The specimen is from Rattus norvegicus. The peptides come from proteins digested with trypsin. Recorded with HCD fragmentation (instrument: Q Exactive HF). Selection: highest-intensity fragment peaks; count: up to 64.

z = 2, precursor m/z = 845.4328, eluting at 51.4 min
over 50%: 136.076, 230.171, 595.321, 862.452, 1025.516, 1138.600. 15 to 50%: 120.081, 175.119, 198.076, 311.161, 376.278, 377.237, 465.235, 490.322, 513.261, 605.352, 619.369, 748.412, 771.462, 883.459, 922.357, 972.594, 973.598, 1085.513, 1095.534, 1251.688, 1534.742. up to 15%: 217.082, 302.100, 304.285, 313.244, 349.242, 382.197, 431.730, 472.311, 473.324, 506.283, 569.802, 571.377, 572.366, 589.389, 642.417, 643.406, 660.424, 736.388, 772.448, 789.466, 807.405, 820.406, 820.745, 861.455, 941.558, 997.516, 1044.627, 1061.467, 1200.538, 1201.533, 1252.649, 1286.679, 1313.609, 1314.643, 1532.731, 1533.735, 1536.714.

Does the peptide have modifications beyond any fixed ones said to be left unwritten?
The answer is yes: a TMT 6/10/11-plex tag on the N-terminus.

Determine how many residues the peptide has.
The peptide is 12 residues long.

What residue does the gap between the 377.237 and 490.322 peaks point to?
The observed gap, 113.085, agrees with the residue mass of leucine or isoleucine (L/I), 113.084.

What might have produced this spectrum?
[TMT6plex]-FIDMFPDSSFVR
Match probability: 99%

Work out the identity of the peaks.
  175.119 y1
  595.321 y5
  807.405 y7
  1085.513 y9
  1200.538 y10
  1313.609 y11
  377.237 b1
  490.322 b2
  605.352 b3
  736.388 b4
  883.459 b5
  1095.534 b7
  472.311 b2-H2O
  349.242 a1
  120.081 Imm-F
  230.171 tag ion
  1201.533 y10 iso1